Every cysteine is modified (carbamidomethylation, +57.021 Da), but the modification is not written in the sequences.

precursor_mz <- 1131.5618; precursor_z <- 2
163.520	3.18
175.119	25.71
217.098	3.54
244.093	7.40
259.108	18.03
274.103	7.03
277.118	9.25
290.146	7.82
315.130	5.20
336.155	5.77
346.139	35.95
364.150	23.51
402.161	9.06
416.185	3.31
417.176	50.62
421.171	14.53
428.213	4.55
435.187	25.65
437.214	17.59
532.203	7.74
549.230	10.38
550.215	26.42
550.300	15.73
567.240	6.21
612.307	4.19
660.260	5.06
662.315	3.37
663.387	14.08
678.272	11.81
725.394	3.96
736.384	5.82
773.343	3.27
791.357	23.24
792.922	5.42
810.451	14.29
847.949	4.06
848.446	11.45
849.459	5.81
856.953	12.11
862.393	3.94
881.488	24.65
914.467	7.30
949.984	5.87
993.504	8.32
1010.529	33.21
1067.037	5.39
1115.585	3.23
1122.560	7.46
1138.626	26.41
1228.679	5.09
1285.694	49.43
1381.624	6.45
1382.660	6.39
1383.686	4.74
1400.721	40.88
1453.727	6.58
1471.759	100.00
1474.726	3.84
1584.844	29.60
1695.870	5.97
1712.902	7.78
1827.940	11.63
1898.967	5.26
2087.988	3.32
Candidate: [+42.0106]-SFSADQIADFKEAFLLFDR [firm]
Mass error: +3.8 ppm
Neutral mass: 2261.109 Da
Residues whose order the peaks leave open: none
Peak assignments: 1471.76 y_12, 417.18 b_4-H2O, 1285.69 y_10, 1400.72 y_11, 346.14 b_3-H2O, 1010.53 y_8, 1584.84 y_13, 550.22 b_5, 1138.63 y_9, 175.12 y_1, 435.19 b_4, 881.49 y_7, 364.15 b_3, 791.36 b_7, 259.11 b_2-H2O, 437.21 y_3, 550.30 y_4, 421.17 int FSAD, 810.45 y_6, 663.39 y_5, 856.95 y_14++, 678.27 b_6, 1827.94 y_15, 848.45 y_14-NH3++, 277.12 b_2, 402.16 int SADQ, 993.50 y_17++, 290.15 y_2, 1712.90 y_14, 532.20 b_5-H2O, 1122.56 precursor-H2O++, 244.09 int DQ, 914.47 y_15++, 274.10 int SAD, 1381.62 b_12, 1695.87 y_14-NH3, 949.98 y_16++, 736.38 y_12++, 336.16 a_3, 792.92 y_13++, 1067.04 y_18++, 1898.97 y_16, 315.13 int ADQ, 660.26 b_6-H2O, 1383.69 y_11-NH3, 428.21 int ADQI, 847.95 y_14-H2O++, 862.39 b_8, 2087.99 b_18, 773.34 b_7-H2O

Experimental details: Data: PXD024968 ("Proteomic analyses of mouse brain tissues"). The biological source of the sample is Mus musculus. Enzymatic digestion was performed using trypsin. Data were collected with HCD fragmentation on Q Exactive HF.